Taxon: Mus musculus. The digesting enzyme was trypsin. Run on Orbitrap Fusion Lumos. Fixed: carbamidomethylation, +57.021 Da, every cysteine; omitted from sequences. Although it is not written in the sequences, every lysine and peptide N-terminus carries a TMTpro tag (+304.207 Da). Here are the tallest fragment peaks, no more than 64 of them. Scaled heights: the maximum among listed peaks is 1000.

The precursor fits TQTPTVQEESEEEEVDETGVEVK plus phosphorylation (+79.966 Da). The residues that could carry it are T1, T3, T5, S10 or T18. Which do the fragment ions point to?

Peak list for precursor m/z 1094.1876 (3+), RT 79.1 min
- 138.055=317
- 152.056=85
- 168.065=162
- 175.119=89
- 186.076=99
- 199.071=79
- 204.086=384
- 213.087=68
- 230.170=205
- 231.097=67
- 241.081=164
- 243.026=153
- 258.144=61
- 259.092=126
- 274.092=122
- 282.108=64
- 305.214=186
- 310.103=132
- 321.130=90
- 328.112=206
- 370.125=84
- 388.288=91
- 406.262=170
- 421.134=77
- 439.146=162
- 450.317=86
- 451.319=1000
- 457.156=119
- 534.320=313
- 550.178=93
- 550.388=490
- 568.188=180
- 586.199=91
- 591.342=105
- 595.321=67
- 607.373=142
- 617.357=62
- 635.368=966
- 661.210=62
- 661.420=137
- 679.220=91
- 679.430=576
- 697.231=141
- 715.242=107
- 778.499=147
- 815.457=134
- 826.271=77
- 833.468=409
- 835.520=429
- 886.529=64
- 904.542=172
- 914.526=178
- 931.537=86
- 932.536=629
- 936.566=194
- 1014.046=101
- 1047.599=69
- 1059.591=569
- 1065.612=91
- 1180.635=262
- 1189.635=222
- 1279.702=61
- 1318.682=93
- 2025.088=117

Result: site S10, TQTPTVQEES(ph)EEEEVDETGVEVK. The observation of b5 at 833.468, b6 at 932.536 and b8 at 1189.635 is consistent with S10 and inconsistent with T5. Looking at b3 at 635.368, b5 at 833.468 and b6 at 932.536, the match is with S10, not with T3. S10, not T18, is consistent with y6 at 936.566, y7 at 1065.612 and y8 at 1180.635.

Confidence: 0.99
Marked peaks: 451.319 = y1, 550.388 = y2, 679.430 = y3, 778.499 = y4, 835.520 = y5, 936.566 = y6, 1065.612 = y7, 1180.635 = y8, 1279.702 = y9, 406.262 = b1, 534.320 = b2, 635.368 = b3, 833.468 = b5, 932.536 = b6, 1189.635 = b8, 1318.682 = b9, 661.420 = y3-H2O, 1047.599 = y7-H2O, 617.357 = b3-H2O, 815.457 = b5-H2O, 914.526 = b6-H2O, 607.373 = a3, 904.542 = a6, 213.087 = int(ET-H2O), 231.097 = int(ET), 241.081 = int(EE-H2O), 258.144 = int(TGV), 259.092 = int(EE), 305.214 = tag ion